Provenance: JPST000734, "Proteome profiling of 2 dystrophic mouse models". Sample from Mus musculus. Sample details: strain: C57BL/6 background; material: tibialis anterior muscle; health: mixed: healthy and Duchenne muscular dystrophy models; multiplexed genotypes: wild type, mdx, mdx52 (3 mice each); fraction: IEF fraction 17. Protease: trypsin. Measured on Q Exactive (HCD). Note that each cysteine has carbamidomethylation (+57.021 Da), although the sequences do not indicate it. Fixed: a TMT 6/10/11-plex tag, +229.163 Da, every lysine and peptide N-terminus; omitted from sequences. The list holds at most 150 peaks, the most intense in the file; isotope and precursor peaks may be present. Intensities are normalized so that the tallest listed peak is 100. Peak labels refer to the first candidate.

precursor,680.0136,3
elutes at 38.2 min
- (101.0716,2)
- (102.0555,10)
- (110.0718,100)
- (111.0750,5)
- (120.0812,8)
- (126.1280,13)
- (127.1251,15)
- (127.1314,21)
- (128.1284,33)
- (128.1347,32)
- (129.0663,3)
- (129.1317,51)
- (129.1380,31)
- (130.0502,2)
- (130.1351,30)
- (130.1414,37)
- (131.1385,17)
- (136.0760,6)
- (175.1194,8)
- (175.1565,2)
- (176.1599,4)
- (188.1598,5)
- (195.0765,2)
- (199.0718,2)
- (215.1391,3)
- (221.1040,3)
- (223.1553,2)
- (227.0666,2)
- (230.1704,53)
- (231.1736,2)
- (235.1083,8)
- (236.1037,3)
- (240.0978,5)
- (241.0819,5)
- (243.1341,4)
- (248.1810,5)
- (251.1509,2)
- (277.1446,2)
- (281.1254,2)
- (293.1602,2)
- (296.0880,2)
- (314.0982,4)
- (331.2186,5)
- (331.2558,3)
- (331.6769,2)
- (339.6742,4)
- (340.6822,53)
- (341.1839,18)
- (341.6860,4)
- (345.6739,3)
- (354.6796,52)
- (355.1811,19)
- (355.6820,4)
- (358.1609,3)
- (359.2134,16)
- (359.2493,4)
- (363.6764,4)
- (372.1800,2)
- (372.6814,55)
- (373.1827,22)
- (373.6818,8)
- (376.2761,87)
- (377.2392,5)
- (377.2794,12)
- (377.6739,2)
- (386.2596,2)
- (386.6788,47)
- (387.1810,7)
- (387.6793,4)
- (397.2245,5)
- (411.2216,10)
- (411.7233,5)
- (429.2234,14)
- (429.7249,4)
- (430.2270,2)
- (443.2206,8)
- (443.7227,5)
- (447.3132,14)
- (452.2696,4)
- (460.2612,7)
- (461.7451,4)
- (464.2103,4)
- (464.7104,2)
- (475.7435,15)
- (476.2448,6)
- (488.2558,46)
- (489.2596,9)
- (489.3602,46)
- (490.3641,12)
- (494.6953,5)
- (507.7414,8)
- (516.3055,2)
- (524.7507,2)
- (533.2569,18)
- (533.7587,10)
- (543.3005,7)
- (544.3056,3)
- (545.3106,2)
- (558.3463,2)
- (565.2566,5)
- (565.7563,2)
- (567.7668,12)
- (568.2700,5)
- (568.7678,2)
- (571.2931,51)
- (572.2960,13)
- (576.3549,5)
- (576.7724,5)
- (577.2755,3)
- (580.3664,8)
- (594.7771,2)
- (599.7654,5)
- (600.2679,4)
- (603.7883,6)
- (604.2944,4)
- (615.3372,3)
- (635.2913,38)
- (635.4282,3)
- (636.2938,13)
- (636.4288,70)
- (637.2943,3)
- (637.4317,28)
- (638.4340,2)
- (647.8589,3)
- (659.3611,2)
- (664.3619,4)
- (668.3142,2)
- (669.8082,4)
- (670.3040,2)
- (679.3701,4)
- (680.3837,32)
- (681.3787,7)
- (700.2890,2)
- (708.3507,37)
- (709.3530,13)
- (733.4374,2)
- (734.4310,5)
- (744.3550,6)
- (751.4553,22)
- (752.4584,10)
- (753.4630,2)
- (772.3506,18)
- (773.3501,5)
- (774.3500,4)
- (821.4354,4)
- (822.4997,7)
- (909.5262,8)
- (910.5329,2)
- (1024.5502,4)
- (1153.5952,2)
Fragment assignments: y1 at 376.2761, y2 at 489.3602, y3 at 636.4288, y4 at 751.4553, y5 at 822.4997, y6 at 909.5262, y7 at 1024.5502, y8 at 1153.5952, b1 at 359.2134, b2 at 488.2558, b3 at 635.2913, b4 at 772.3506, b4++ at 386.6788, b5++ at 443.2206, b6++ at 507.7414, b7++ at 565.2566, y1-NH3 at 359.2493, y4-NH3 at 734.4310, b3-CH4SO at 571.2931, b4-CH4SO at 708.3507, b4-H2O++ at 377.6739, b5-CH4SO at 821.4354, b8-H2O++ at 599.7654, a1 at 331.2186, a2 at 460.2612, a4 at 744.3550, LE-CO internal at 215.1391, HL-CO internal at 223.1553, LE internal at 243.1341, HL internal at 251.1509, LED internal at 358.1609, immonium E at 102.0555, immonium H at 110.0718, immonium F at 120.0812, cleaved tag at 230.1704, reporter ion at 126.1280, reporter ion at 127.1251, reporter ion at 127.1314, reporter ion at 128.1284, reporter ion at 128.1347, reporter ion at 129.1317, reporter ion at 129.1380, reporter ion at 130.1351, reporter ion at 130.1414, reporter ion at 131.1385, immonium H M+1 at 111.0750, cleaved tag M+1 at 231.1736, y1 M+1 at 377.2794, b4++ M+1 at 387.1810, b4++ M+2 at 387.6793, b5++ M+1 at 443.7227, b2 M+1 at 489.2596, y2 M+1 at 490.3641, b7++ M+1 at 565.7563, b3-CH4SO M+1 at 572.2960, b8-H2O++ M+1 at 600.2679, b3 M+1 at 636.2938, b3 M+2 at 637.2943, y3 M+1 at 637.4317, y3 M+2 at 638.4340, b4-CH4SO M+1 at 709.3530, y4 M+1 at 752.4584, y4 M+2 at 753.4630, b4 M+1 at 773.3501, b4 M+2 at 774.3500, y6 M+1 at 910.5329
Sequence: EEM[Oxidation]HLEDSAN[Deamidated]FIK
Confidence in the match: almost certain, 99%
Modified residues: oxidation on M3 and deamidation on N10
Chemical formula: C83[13C]8H142N18[15N]2O30S
Calculated mass: 2037.0131 Da
Intensity explained: 66%
From protein: Sarcoplasmic/endoplasmic reticulum calcium ATPase 2 (Atp2a2, O55143)
Position in protein: 573-585
Taxon: Mus musculus
Observed mass: 2037.019 Da
Residues whose order the peaks leave open: none